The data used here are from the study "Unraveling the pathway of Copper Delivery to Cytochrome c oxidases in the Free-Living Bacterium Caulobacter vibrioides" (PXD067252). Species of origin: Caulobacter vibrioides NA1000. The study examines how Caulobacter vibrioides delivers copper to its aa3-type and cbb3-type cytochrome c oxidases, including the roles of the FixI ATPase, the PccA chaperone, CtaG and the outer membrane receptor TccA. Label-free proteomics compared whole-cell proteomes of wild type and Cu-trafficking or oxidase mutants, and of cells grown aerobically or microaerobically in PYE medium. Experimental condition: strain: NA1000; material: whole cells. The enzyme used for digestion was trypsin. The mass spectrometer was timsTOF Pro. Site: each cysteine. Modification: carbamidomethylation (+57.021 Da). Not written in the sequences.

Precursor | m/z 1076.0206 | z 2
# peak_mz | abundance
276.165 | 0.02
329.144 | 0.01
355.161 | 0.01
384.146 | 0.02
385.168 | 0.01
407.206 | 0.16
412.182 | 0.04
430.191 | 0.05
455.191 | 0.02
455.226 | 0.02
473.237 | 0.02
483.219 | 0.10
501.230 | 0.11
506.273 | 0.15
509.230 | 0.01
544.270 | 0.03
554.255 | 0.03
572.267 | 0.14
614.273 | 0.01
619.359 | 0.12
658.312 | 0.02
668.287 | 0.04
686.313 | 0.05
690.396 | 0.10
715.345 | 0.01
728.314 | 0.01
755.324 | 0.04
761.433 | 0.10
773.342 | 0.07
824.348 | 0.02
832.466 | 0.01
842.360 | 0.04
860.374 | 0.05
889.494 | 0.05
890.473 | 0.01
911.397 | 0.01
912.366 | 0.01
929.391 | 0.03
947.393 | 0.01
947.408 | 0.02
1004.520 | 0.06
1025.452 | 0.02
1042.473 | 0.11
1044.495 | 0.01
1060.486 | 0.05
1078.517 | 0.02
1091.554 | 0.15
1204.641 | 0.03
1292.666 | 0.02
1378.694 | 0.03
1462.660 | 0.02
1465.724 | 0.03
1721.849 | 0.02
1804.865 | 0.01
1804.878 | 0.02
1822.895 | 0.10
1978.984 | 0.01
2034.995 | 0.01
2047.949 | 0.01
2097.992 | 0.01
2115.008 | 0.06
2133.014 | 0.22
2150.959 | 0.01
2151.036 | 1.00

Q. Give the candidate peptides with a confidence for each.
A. DGGVTAANSSSISDGAAALVMTR
Confidence: 99%

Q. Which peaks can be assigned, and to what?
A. 2151.036 is p | 407.206 is y3 | 506.273 is y4 | 1091.554 is y11 | 572.267 is b7 | 619.359 is y5 | 501.230 is b6 | 1042.473 is b12-H2O | 1822.895 is y19 | 483.219 is b6-H2O | 690.396 is y6 | 761.433 is y7 | 773.342 is b9 | 1004.520 is y10 | 1060.486 is b12 | 889.494 is y9 | 686.313 is b8 | 430.191 is b5 | 860.374 is b10 | 842.360 is b10-H2O | 412.182 is b5-H2O | 755.324 is b9-H2O | 1204.641 is y12 | 1465.724 is y15 | 554.255 is b7-H2O | 1378.694 is y14 | 929.391 is b11-H2O | 544.270 is a7 | 947.408 is b11 | 276.165 is y2 | 473.237 is a6 | 658.312 is a8 | 1721.849 is y18 | 1804.878 is y19-H2O | 329.144 is b4 | 1978.984 is y21 | 832.466 is y8

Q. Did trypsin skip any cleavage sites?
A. No, none.

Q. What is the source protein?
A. Acetyl-CoA acetyltransferase (CCNA_00938, A0A0H3C4Z7), residues 241 to 263.

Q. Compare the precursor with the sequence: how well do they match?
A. By calculation the m/z is 1076.0210, which means an error of -0.3 ppm.